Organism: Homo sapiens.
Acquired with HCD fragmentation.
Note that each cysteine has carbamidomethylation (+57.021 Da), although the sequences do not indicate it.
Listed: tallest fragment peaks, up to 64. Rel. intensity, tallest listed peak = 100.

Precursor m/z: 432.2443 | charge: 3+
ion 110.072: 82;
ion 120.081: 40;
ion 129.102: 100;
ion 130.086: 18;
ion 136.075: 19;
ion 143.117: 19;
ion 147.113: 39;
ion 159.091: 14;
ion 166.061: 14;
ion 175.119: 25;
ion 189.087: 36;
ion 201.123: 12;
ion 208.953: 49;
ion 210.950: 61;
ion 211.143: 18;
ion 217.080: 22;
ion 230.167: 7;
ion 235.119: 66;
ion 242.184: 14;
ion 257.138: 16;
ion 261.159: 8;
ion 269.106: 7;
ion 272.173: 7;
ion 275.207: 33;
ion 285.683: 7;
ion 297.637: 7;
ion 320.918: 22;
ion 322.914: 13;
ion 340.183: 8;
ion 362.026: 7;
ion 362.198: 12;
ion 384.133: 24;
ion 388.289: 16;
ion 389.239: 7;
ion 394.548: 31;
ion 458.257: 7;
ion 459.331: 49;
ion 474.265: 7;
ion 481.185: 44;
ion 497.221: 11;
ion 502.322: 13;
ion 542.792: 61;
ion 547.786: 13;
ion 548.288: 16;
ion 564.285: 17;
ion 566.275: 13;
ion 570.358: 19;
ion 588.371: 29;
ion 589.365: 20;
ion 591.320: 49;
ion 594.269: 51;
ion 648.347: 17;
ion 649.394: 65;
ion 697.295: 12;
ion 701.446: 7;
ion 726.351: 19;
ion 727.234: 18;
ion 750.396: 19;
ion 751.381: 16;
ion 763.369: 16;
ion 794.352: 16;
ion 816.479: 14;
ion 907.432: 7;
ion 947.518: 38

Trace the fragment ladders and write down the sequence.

The precursor sits at m/z 432.2443 with charge 3+, so the neutral mass is 1293.711 Da.

y ions in order from the C-terminus, measured from water plus a proton (19.018):
y1 147.113: +128.095 = K
y2 275.207: +128.094 = K
y3 388.289: +113.082 = L/I
y4 459.331: +71.042 = A
y5 588.371: +129.040 = E
y6 701.446: +113.075 = L/I
y7 816.479: +115.033 = D
y8 947.518: +131.039 = M
Spacing between the final y ion and MH+: 347.20 = a gap, not read here

b ions: N-terminus first, starting mass one proton (1.007):
b2 211.143: +210.136 = tentatively L/I + P, order unknown
b ion 594.269: +383.126 = a gap, not read here
b ion 907.432: +313.163 = a gap, not read here
Remainder from the last b ion to MH+ minus water: 369.28 = a gap, not read here

Between the cleavages of b 211.143 and y 947.518, by the precursor mass: 137.06 = H

These singly charged ions give only part of the sequence: (210.136 Da)HMDLEALKK. L = Leu or Ile.

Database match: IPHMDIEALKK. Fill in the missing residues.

Gap 210.136 -> IP (210.137)
Its calculated mass is 1293.711 Da, and the precursor gives 1293.711.

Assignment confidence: 99%
Ions assigned: 147.113: y(1)+ +K | 275.207: y(2)+ +K | 388.289: y(3)+ +L | 459.331: y(4)+ +A | 230.167: y(4)++ | 588.371: y(5)+ +E | 701.446: y(6)+ +I | 816.479: y(7)+ +D | 947.518: y(8)+ +M | 474.265: y(8)++ | 542.792: y(9)++ +H | 362.198: y(9)+++ | 591.320: y(10)++ +P | 394.548: y(10)+++ | 211.143: b(2)+ +IP | 594.269: b(5)+ +HMD | 297.637: b(5)++ | 907.432: b(8)+ +IEA | 129.102: y(1)-H2O+ | 130.086: y(1)-NH3+ | 570.358: y(5)-H2O+ | 285.683: y(5)-H2O++ | 566.275: a(5)+ | 384.133: int(HMD) | 481.185: int(PHMD) | 110.072: immonium H